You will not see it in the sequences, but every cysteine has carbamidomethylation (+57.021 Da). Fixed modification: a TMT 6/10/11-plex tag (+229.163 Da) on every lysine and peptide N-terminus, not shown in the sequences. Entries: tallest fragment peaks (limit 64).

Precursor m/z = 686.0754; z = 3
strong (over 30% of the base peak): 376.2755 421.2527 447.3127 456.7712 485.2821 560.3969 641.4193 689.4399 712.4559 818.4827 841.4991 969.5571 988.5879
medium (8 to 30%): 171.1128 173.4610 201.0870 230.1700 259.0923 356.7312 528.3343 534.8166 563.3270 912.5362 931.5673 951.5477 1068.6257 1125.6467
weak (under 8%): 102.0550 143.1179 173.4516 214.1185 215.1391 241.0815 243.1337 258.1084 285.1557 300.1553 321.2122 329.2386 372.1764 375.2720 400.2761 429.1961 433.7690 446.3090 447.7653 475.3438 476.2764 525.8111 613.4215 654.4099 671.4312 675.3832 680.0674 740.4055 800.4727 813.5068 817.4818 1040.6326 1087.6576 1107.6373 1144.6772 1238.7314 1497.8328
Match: VAGALAEAGVGLEEIAK, 98%
Mods: only the fixed ones
Elemental formula: C86[13C]8H160N20[15N]2O28
Calculated monoisotopic mass: 2055.1982 Da
Precursor mass error: +3.0 ppm
Cleavages seen: 15 of 16
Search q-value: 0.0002
From protein: Triokinase/FMN cyclase (TKFC, Q3LXA3)
Species: Homo sapiens
Residues the ladder does not order: G3-A4
Labelled peaks: 376.2755 [y1], 447.3127 [y2], 560.3969 [y3], 689.4399 [y4], 818.4827 [y5], 931.5673 [y6], 988.5879 [y7], 1087.6576 [y8], 1144.6772 [y9], 329.2386 [b1], 400.2761 [b2], 528.3343 [b4], 641.4193 [b5], 712.4559 [b6], 841.4991 [b7], 912.5362 [b8], 969.5571 [b9], 1068.6257 [b10], 1125.6467 [b11], 1238.7314 [b12], 671.4312 [y4-H2O], 951.5477 [b9-H2O], 1107.6373 [b11-H2O], 613.4215 [a5], 813.5068 [a7], 1040.6326 [a10], 680.0674 [precursor-H2O³⁺], 143.1179 [internal GL-CO], 171.1128 [internal GL], 201.0870 [internal AE], 214.1185 [internal GVG], 215.1391 [internal LE-CO], 241.0815 [internal EE-H2O], 243.1337 [internal LE], 258.1084 [internal EAG], 259.0923 [internal EE], 285.1557 [internal AGVG], 300.1553 [internal GLE], 372.1764 [internal LEE], 429.1961 [internal GLEE], 102.0550 [E immonium], 230.1700 [whole tag]

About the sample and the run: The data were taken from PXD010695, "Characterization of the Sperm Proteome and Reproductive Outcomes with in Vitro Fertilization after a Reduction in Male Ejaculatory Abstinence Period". The sample was obtained from Homo sapiens. The protease used was trypsin. The peptide ions were fragmented by HCD; the mass spectrometer was Orbitrap Fusion.